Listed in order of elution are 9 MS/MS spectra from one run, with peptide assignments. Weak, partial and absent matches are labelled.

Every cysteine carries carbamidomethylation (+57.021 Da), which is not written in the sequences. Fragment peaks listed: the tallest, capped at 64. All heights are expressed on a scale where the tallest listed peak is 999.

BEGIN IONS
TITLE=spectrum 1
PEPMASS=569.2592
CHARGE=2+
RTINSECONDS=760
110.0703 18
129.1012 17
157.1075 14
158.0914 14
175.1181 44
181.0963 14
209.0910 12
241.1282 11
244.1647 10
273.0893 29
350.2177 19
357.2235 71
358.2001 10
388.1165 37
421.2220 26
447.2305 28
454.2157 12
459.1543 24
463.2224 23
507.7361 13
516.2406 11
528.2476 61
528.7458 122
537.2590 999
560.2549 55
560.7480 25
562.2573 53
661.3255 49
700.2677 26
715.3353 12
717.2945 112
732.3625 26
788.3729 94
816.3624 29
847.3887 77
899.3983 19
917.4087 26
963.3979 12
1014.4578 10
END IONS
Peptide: RW[Oxidation]NEDVM[Oxidation]R
Confidence: long shot, 35%
Peak identities: 175.1181 (y1) | 421.2220 (y3) | 717.2945 (b5) | 816.3624 (b6) | 963.3979 (b7) | 157.1075 (y1-H2O) | 158.0914 (y1-NH3) | 357.2235 (y3-CH4SO) | 715.3353 (y6-CH4SO) | 917.4087 (y7-CH4SO) | 700.2677 (b5-NH3) | 899.3983 (b7-CH4SO) | 788.3729 (a6) | 537.2590 (prec-CH4SO++) | 560.2549 (prec-H2O++) | 560.7480 (prec-NH3++)

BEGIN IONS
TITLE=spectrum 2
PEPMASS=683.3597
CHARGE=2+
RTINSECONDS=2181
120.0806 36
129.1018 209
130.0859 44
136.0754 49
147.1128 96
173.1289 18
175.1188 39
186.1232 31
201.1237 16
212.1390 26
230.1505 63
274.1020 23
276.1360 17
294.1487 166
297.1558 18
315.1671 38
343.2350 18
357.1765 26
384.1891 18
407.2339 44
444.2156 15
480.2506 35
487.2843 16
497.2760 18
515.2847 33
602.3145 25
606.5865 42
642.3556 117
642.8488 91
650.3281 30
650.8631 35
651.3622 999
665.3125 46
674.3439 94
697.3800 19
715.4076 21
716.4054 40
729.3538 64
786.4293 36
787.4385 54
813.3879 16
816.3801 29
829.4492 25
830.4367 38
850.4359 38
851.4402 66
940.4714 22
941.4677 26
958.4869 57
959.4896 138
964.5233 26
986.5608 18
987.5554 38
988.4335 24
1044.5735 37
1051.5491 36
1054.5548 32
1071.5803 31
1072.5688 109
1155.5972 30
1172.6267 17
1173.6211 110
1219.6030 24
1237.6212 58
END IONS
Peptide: KGESLSINEIM[Oxidation]K as its M+1 isotope
Confidence: near certain, 99%
Theoretical neutral mass: 1363.7017 Da; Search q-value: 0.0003; Protein match: Gag-Pol polyprotein/retrotransposon (KIW84_056252, A0A9D4X0Q8)
Peak identities: 147.1128 (y1) | 294.1487 (y2) | 407.2339 (y3) | 650.3281 (y5) | 850.4359 (y7) | 186.1232 (b2) | 315.1671 (b3) | 515.2847 (b5) | 602.3145 (b6) | 715.4076 (b7) | 829.4492 (b8) | 958.4869 (b9) | 1071.5803 (b10) | 129.1018 (y1-H2O) | 130.0859 (y1-NH3) | 230.1505 (y2-CH4SO) | 276.1360 (y2-H2O) | 343.2350 (y3-CH4SO) | 986.5608 (y9-CH4SO) | 1172.6267 (y11-CH4SO) | 1219.6030 (y11-NH3) | 297.1558 (b3-H2O) | 384.1891 (b4-H2O) | 497.2760 (b5-H2O) | 697.3800 (b7-H2O) | 940.4714 (b9-H2O) | 941.4677 (b9-NH3) | 1054.5548 (b10-NH3) | 650.8631 (prec-CH4SO++) | 674.3439 (prec-NH3++) | 274.1020 (int. GES) | 357.1765 (int. INE) | 651.3622 (prec-CH4SO++ iso1) | 716.4054 (b7 iso1) | 851.4402 (y7 iso1) | 959.4896 (b9 iso1) | 987.5554 (y9-CH4SO iso1) | 1173.6211 (y11-CH4SO iso1)

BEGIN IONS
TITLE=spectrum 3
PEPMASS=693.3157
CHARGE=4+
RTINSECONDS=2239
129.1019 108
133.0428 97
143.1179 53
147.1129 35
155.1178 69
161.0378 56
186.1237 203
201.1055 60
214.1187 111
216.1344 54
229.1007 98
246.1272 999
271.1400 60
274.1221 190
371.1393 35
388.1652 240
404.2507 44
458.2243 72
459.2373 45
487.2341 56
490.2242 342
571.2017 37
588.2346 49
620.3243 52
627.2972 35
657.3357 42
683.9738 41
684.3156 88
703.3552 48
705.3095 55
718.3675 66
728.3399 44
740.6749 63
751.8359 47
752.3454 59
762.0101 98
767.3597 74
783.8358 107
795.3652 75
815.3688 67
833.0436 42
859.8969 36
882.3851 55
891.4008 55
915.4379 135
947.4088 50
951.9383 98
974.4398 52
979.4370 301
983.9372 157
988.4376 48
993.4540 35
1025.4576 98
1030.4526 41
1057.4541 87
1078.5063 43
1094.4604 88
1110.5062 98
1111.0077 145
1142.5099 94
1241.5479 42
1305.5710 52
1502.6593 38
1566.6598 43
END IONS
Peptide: CINVGLMGQSKPVEM[Dioxidation]DPDM[Oxidation]SEKEK
Confidence: toss-up, 40%
Peak identities: 147.1129 (y1) | 404.2507 (y3) | 620.3243 (y5) | 767.3597 (y6) | 882.3851 (y7) | 979.4370 (y8) | 490.2242 (y8++) | 1094.4604 (y9) | 1057.4541 (y18++) | 705.3095 (y18+++) | 1142.5099 (y20++) | 762.0101 (y20+++) | 833.0436 (y22+++) | 274.1221 (b2) | 388.1652 (b3) | 487.2341 (b4) | 657.3357 (b6) | 129.1019 (y1-H2O) | 915.4379 (y8-CH4SO) | 458.2243 (y8-CH4SO++) | 1025.4576 (y18-CH4SO++) | 1110.5062 (y20-CH4SO++) | 371.1393 (b3-NH3) | 133.0428 (a1) | 246.1272 (a2) | 459.2373 (a4) | 186.1237 (int. NV-CO) | 214.1187 (int. NV) | 216.1344 (int. SK) | 271.1400 (int. NVG) | 1111.0077 (y20-CH4SO++ iso1)

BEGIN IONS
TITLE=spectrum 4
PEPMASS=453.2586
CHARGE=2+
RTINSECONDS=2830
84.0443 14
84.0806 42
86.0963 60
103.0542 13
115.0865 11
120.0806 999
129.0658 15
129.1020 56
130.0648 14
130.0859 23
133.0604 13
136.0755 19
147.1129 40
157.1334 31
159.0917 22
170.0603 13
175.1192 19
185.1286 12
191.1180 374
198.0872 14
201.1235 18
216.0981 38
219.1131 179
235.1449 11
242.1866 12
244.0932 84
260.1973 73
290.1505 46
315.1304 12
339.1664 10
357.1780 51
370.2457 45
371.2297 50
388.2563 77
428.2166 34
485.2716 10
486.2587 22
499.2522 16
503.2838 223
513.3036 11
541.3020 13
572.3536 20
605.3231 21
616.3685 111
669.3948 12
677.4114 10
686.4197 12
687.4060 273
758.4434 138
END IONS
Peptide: FAALN[Deamidated]QLK
Confidence: near certain, 99%
Theoretical neutral mass: 904.5018 Da; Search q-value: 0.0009
Peak identities: 147.1129 (y1) | 260.1973 (y2) | 388.2563 (y3) | 503.2838 (y4) | 616.3685 (y5) | 687.4060 (y6) | 758.4434 (y7) | 219.1131 (b2) | 290.1505 (b3) | 129.1020 (y1-H2O) | 130.0859 (y1-NH3) | 242.1866 (y2-H2O) | 370.2457 (y3-H2O) | 371.2297 (y3-NH3) | 485.2716 (y4-H2O) | 486.2587 (y4-NH3) | 191.1180 (a2) | 157.1334 (int. AL-CO) | 185.1286 (int. AL) | 216.0981 (int. N[Deamidated]Q-CO) | 244.0932 (int. N[Deamidated]Q) | 357.1780 (int. LN[Deamidated]Q) | 428.2166 (int. ALN[Deamidated]Q) | 84.0443 (imm(Q-NH3)) | 84.0806 (imm(K-NH3)) | 86.0963 (imm(L/I)) | 120.0806 (imm(F))

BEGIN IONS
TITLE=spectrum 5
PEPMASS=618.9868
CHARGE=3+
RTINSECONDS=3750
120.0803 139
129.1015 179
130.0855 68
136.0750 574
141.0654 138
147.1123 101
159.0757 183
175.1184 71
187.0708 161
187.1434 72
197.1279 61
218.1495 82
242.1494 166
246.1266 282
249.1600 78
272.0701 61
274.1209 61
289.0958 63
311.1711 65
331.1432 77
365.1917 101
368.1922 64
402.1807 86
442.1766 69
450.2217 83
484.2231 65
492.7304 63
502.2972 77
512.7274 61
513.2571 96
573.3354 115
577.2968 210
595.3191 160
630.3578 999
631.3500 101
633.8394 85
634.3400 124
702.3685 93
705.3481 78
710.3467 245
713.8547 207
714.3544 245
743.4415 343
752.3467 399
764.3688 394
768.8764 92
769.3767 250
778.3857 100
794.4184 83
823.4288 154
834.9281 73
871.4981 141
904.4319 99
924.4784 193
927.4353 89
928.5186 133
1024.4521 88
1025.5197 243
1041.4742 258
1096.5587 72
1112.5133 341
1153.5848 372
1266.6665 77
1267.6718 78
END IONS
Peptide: NIHLN[Deamidated]GNYGGALGANGLAK
Confidence: likely, 70%
Lower-ranked matches: NIHLNGN[Deamidated]YGGALGANGLAK (long shot, 25%)
Positional isomers that this scan does not fully resolve.
Protein match: Protein NLRC3 (KIW84_023345, A0A9D4YDX6)
Peak identities (first sequence): 147.1123 (y1) | 218.1495 (y2) | 502.2972 (y5) | 573.3354 (y6) | 630.3578 (y7) | 743.4415 (y8) | 871.4981 (y10) | 928.5186 (y11) | 365.1917 (b3) | 764.3688 (b7) | 927.4353 (b8) | 492.7304 (b9++) | 1041.4742 (b10) | 1112.5133 (b11) | 129.1015 (y1-H2O) | 130.0855 (y1-NH3) | 1024.4521 (b10-NH3) | 512.7274 (b10-NH3++) | 242.1494 (int. GAL) | 136.0750 (imm(Y))

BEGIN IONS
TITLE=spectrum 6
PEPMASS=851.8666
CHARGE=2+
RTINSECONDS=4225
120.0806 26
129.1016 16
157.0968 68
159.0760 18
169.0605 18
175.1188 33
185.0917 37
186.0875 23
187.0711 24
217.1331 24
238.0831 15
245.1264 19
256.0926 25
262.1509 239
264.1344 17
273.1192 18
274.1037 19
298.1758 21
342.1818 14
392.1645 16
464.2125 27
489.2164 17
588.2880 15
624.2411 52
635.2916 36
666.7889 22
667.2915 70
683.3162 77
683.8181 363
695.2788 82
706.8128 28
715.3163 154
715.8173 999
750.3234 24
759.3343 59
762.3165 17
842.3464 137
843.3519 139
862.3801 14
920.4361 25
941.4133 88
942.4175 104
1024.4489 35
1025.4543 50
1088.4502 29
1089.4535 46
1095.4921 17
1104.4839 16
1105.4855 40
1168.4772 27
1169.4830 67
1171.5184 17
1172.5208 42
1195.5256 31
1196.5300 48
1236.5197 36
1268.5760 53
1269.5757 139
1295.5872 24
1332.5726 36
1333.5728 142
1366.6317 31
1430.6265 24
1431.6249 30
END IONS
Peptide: GQ[Deamidated]SPPFM[Oxidation]VFACSDSR
Confidence: likely, 75%
Peak identities: 175.1188 (y1) | 262.1509 (y2) | 464.2125 (y4) | 624.2411 (y5) | 695.2788 (y6) | 842.3464 (y7) | 941.4133 (y8) | 1088.4502 (y9) | 1332.5726 (y11) | 666.7889 (y11++) | 715.3163 (y12++) | 187.0711 (b2) | 274.1037 (b3) | 762.3165 (b7) | 245.1264 (y2-NH3) | 1024.4489 (y9-CH4SO) | 1171.5184 (y10-CH4SO) | 1268.5760 (y11-CH4SO) | 683.3162 (y12-CH4SO++) | 750.3234 (y13-NH3++) | 169.0605 (b2-H2O) | 256.0926 (b3-H2O) | 159.0760 (a2) | 843.3519 (prec-NH3++) | 342.1818 (int. PPF) | 392.1645 (int. PFM[Oxidation]) | 489.2164 (int. PPFM[Oxidation]) | 588.2880 (int. PPFM[Oxidation]V) | 120.0806 (imm(F)) | 942.4175 (y8 iso1)

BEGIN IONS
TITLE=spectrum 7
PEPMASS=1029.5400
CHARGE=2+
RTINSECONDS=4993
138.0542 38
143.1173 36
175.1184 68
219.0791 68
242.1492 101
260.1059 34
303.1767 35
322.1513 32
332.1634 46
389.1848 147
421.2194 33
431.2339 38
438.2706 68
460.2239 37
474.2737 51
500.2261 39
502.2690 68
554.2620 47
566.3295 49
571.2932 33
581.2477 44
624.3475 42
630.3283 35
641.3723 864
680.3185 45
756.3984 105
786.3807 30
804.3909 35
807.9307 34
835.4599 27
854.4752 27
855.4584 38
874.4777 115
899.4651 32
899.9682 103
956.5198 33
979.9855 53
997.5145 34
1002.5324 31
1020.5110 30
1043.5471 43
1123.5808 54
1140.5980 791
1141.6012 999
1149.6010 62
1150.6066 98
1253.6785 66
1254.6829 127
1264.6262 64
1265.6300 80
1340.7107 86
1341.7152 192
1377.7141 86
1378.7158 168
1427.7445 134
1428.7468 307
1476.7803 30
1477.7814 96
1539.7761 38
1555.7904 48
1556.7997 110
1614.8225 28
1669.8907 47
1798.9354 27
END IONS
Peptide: GIAM[Oxidation]LQSSLPSTVDPLQQR as its M+1 isotope
Confidence: near certain, 99%
Theoretical neutral mass: 2056.0623 Da; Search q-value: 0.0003; Protein match: Mitochondrial fission 1 protein (KIW84_020528, A0A9D5B7G4)
Peak identities: 175.1184 (y1) | 303.1767 (y2) | 431.2339 (y3) | 641.3723 (y5) | 756.3984 (y6) | 855.4584 (y7) | 956.5198 (y8) | 1043.5471 (y9) | 1140.5980 (y10) | 1253.6785 (y11) | 1340.7107 (y12) | 1427.7445 (y13) | 1555.7904 (y14) | 242.1492 (b3) | 389.1848 (b4) | 502.2690 (b5) | 630.3283 (b6) | 804.3909 (b8) | 624.3475 (y5-NH3) | 1123.5808 (y10-NH3) | 438.2706 (b5-CH4SO) | 566.3295 (b6-CH4SO) | 786.3807 (b8-H2O) | 899.4651 (b9-H2O) | 143.1173 (a2) | 474.2737 (a5) | 1020.5110 (prec-NH3++) | 219.0791 (int. AM[Oxidation]) | 332.1634 (int. IAM[Oxidation]) | 460.2239 (int. AM[Oxidation]LQ) | 1141.6012 (y10 iso1) | 1254.6829 (y11 iso1) | 1341.7152 (y12 iso1) | 1428.7468 (y13 iso1) | 1556.7997 (y14 iso1)

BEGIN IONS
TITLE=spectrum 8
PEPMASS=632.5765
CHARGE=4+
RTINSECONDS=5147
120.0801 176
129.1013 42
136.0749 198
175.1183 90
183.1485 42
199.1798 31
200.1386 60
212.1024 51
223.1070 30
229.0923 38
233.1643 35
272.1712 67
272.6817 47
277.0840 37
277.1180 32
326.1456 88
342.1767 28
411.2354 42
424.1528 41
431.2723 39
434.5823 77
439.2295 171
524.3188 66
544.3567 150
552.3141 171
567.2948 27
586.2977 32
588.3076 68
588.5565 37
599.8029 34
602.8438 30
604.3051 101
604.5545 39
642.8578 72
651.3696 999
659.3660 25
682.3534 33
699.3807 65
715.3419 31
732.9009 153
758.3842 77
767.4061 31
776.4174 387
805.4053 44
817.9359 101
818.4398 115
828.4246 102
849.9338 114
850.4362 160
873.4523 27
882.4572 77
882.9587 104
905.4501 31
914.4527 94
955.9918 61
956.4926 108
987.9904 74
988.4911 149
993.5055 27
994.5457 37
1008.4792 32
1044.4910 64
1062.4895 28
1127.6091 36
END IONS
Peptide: LPNNIFEM[Oxidation]SYPLREFDLQKR as its M+1 isotope
Confidence: near certain, 99%
Theoretical neutral mass: 2525.2737 Da; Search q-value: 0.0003; Protein match: Protein RETICULATA-RELATED 1, chloroplastic (KIW84_056920, A0A9D5ALS9)
Peak identities: 175.1183 (y1) | 431.2723 (y3) | 544.3567 (y4) | 272.6817 (y4++) | 602.8438 (y9++) | 651.3696 (y10++) | 434.5823 (y10+++) | 732.9009 (y11++) | 776.4174 (y12++) | 849.9338 (y13++) | 914.4527 (y14++) | 987.9904 (y15++) | 439.2295 (b4) | 552.3141 (b5) | 699.3807 (b6) | 828.4246 (b7) | 1062.4895 (b9) | 642.8578 (y10-NH3++) | 767.4061 (y12-H2O++) | 817.9359 (y13-CH4SO++) | 882.4572 (y14-CH4SO++) | 905.4501 (y14-H2O++) | 955.9918 (y15-CH4SO++) | 682.3534 (b6-NH3) | 1044.4910 (b9-H2O) | 183.1485 (a2) | 411.2354 (a4) | 524.3188 (a5) | 212.1024 (int. PN) | 229.0923 (int. NN) | 277.0840 (int. EM[Oxidation]) | 277.1180 (int. FE) | 326.1456 (int. PNN) | 342.1767 (int. NNI) | 424.1528 (int. FEM[Oxidation]) | 586.2977 (int. PNNIF) | 715.3419 (int. PNNIFE) | 758.3842 (int. PLREFD) | 120.0801 (imm(F)) | 136.0749 (imm(Y)) | 818.4398 (y13-CH4SO++ iso1) | 850.4362 (y13++ iso1) | 882.9587 (y14-CH4SO++ iso1) | 956.4926 (y15-CH4SO++ iso1) | 988.4911 (y15++ iso1)

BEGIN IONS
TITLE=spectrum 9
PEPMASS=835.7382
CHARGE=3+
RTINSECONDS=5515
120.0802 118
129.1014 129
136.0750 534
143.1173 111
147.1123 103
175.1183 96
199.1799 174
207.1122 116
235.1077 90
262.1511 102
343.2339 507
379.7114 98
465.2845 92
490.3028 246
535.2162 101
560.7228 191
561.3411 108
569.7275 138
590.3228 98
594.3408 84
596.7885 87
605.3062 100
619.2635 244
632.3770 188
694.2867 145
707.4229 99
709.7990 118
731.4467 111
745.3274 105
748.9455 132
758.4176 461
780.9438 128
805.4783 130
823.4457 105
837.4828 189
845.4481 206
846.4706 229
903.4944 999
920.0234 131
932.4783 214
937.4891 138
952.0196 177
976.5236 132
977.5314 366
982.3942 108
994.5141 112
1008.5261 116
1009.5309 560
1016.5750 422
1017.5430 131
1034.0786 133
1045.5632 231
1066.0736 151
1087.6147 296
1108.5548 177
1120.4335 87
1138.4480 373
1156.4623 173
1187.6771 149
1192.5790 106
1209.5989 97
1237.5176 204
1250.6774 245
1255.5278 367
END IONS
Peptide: VN[Deamidated]GM[Oxidation]FQSSNSSVYAIGDVAAFPVK
Confidence: very likely, 90%
Lower-ranked matches: VNGM[Oxidation]FQ[Deamidated]SSNSSVYAIGDVAAFPVK (long shot, 5%)
Positional isomers that this scan does not fully resolve.
Theoretical neutral mass: 2504.1893 Da; Protein match: monodehydroascorbate reductase (NADH) (KIW84_035069, A0A9D5B5F5)
Peak identities (first sequence): 147.1123 (y1) | 343.2339 (y3) | 490.3028 (y4) | 561.3411 (y5) | 632.3770 (y6) | 731.4467 (y7) | 846.4706 (y8) | 903.4944 (y9) | 1016.5750 (y10) | 1087.6147 (y11) | 1250.6774 (y12) | 694.2867 (b6) | 982.3942 (b9) | 1156.4623 (b11) | 1255.5278 (b12) | 129.1014 (y1-H2O) | 1138.4480 (b11-H2O) | 1237.5176 (b12-H2O) | 207.1122 (int. YA-CO) | 235.1077 (int. YA) | 120.0802 (imm(F)) | 136.0750 (imm(Y))

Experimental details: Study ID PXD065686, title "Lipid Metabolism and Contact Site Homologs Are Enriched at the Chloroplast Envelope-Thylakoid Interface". Sample species: Lathyrus oleraceus. Recorded for this sample: material: chloroplast membrane fraction; extract: sucrose gradient membrane fraction, in-gel tryptic digest. Proteolytic enzyme: trypsin. Data acquired on Orbitrap Eclipse.